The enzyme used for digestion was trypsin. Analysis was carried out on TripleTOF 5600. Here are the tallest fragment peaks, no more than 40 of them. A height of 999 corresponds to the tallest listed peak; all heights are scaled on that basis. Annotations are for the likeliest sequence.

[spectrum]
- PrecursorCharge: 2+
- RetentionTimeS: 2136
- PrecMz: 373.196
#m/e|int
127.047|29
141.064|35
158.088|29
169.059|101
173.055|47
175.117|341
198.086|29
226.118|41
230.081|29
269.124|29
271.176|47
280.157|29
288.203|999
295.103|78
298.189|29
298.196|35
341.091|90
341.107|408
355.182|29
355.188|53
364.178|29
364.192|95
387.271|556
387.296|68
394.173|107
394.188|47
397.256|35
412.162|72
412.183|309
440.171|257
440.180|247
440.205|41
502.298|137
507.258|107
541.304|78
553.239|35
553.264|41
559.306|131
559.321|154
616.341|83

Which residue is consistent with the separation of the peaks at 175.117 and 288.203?
Difference 113.086, in line with leucine or isoleucine (L/I) (residue mass 113.084).

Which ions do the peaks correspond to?
y(1) 175.117; y(2) 288.203; y(3) 387.271; y(4) 502.298; y(5) 559.321; y(6) 616.341; y(2)-NH3 271.176; y(5)-H2O 541.304; b(2)-H2O 169.059; b(4)-H2O 341.107; b(5)-H2O 440.180; b(6)-H2O 553.264; prec-H2O++ 364.192; GD internal 173.055

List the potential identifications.
EGGDVIR (prob. 0.99)